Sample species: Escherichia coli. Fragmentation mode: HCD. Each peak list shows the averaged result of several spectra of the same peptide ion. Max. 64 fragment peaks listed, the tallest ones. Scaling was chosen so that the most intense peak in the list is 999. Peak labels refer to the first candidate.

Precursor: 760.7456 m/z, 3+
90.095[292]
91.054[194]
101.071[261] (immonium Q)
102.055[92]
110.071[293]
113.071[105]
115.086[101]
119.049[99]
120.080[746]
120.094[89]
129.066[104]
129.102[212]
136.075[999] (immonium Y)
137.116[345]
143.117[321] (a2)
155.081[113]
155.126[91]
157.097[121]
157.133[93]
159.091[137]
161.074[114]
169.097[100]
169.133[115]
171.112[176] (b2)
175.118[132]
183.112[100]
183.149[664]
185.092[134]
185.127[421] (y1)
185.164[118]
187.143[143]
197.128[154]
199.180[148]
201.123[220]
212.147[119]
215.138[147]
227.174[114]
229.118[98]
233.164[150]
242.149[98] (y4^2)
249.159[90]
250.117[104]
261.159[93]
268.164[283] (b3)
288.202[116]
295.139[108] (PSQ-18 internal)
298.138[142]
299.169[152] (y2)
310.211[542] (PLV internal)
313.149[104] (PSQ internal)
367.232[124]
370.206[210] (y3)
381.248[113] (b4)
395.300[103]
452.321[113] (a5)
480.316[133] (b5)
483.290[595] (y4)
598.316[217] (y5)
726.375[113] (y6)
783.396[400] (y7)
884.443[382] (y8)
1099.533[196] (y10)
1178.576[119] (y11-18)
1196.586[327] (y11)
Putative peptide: GLPLVLLTNYPSQTGQDLANR(+10), firm, 99%
PTMs: a heavy SILAC label on R21
Elemental formula: C94[13C]6H164N24[15N]4O32
Monoisotopic mass: 2279.2149 Da
Intensity explained: 49%
Source protein: Ribonucleotide monophosphatase NagD (nagD, P0AF24)
Residues: 35-55
Species: Escherichia coli